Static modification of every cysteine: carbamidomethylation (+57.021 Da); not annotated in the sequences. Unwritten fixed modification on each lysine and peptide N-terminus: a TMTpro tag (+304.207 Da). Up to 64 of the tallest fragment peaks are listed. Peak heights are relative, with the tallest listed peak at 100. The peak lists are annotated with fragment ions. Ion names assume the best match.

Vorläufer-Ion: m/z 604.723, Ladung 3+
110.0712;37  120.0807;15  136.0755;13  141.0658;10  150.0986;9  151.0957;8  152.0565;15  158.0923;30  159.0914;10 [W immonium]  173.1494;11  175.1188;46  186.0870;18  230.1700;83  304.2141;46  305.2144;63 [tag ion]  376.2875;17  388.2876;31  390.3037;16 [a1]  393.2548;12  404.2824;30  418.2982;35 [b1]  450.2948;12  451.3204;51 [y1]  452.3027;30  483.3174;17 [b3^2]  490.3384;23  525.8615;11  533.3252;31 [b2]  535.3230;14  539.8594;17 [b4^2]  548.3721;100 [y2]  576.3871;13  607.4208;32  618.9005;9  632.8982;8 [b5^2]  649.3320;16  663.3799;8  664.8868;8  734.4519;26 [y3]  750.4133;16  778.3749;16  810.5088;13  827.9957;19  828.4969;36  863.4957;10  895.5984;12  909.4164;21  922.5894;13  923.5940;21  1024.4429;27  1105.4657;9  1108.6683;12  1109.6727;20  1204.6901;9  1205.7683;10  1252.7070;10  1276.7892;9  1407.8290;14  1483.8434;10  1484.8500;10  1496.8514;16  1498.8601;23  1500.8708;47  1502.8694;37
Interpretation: IDKIWPK
Assignment confidence: low, 55%
Not ruled out: LDKIWPK - low, 40%
The I/L forms fit the peaks equally well.
Neutral mass: 1811.147 Da
Another precursor seems to contribute: VMAGSLLLDKR (3+), giving y1 175.1188, b2 535.3230, y2 607.4208, b4 663.3799, b5 750.4133, b6 863.4957, b9 1204.6901, y9 1276.7892, y10 1407.8290

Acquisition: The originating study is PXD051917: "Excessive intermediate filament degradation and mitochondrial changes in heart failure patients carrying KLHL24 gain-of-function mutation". Organism: Homo sapiens. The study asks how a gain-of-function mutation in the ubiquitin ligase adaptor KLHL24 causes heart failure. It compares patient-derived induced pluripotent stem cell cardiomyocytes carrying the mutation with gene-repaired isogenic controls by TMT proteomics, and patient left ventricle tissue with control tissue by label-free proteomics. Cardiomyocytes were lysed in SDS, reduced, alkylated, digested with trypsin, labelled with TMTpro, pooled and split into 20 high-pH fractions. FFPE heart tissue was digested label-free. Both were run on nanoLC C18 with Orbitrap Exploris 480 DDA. The peptides result from digestion with trypsin. Mass spectrometer: Orbitrap Exploris 480. Fragmentation method: HCD.